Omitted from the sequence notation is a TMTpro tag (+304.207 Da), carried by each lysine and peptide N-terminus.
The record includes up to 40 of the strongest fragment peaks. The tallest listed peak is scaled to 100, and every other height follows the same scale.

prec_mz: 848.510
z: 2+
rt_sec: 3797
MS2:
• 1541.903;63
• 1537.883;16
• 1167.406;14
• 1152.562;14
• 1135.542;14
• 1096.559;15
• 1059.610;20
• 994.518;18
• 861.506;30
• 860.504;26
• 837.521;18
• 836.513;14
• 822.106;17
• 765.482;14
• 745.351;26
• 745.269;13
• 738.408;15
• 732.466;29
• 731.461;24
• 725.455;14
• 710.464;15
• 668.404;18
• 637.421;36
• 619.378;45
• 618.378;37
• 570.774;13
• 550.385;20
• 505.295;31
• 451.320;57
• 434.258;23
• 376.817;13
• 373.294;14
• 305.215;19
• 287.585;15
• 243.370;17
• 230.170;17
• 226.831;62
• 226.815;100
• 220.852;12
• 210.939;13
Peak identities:
451.320	y1+ +K
550.385	y2+ +V
637.421	y3+ +S
765.482	y4+ +Q
836.513	y5+ +A
434.258	b1+ +E
505.295	b2+ +A
618.378	b3+ +I
731.461	b4+ +L
860.504	b5+ +E
1059.610	b7+ +AQ
305.215	tag ion
ID: EAILEAQSVK (confident)
Molecular formula: C63[13C]14H132N14[15N]4O23 | Monoisotopic mass: 1695.0064 Da | Bond coverage: 9 of 9 | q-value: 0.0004 | Measured neutral mass: 1695.005 Da | Residues the ladder does not order: none

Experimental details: Proteolysis: trypsin. MS used: Orbitrap Fusion Lumos.